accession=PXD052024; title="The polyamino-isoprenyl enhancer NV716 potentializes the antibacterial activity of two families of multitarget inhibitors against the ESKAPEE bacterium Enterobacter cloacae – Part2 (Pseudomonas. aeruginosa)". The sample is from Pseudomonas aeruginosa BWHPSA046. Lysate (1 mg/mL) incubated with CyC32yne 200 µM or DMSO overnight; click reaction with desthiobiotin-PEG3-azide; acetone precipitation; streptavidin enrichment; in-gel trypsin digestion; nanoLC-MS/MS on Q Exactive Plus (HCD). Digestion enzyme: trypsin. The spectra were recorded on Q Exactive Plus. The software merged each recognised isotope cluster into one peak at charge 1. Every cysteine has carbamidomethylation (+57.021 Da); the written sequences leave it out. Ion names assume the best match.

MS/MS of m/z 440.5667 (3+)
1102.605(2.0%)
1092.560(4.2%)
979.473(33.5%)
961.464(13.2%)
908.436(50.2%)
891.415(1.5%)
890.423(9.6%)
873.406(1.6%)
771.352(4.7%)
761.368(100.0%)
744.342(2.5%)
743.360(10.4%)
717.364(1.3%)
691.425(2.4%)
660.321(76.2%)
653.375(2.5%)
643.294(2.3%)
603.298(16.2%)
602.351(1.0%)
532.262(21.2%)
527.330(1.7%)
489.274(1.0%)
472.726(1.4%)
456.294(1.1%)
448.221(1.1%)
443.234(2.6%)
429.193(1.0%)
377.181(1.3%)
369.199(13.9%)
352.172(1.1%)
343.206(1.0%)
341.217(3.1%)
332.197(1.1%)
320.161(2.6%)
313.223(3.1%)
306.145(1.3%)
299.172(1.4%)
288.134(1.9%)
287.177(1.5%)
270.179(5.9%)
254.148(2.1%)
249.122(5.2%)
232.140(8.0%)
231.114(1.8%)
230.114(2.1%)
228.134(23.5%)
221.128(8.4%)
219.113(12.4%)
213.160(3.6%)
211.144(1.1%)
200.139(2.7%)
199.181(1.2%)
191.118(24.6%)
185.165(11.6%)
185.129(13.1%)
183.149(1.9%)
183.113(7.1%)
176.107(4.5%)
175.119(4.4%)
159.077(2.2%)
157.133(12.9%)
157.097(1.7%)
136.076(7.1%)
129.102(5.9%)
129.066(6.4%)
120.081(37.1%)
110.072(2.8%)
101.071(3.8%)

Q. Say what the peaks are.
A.
  175.119 y1 +R
  232.140 y2 +G
  369.199 y3 +H
  532.262 y4 +Y
  603.298 y5 +A
  660.321 y6 +G
  761.368 y7 +T
  908.436 y8 +F
  979.473 y9 +A
  1092.560 y10 +I
  129.066 b2 +AG
  228.134 b3 +V
  341.217 b4 +I
  352.172 y3-17
  643.294 y6-17
  743.360 y7-18
  744.342 y7-17
  890.423 y8-18
  891.415 y8-17
  961.464 y9-18
  101.071 a2
  200.139 a3
  313.223 a4
  129.102 internal GV-28
  157.097 internal GV
  157.133 internal IA-28
  159.077 internal TG
  185.129 internal IA
  185.165 internal VI-28
  191.118 internal AF-28
  213.160 internal VI
  219.113 internal AF
  221.128 internal FT-28
  230.114 internal TGA
  231.114 internal FT-18
  249.122 internal FT
  270.179 internal GVI
  288.134 internal FTG-18
  306.145 internal FTG
  320.161 internal AFT
  332.197 internal IAF
  377.181 internal AFTG
  110.072 H immonium
  120.081 F immonium
  136.076 Y immonium

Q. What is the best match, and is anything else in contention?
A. AGVIAFTGAYHGR [99%]

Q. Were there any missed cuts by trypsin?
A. None.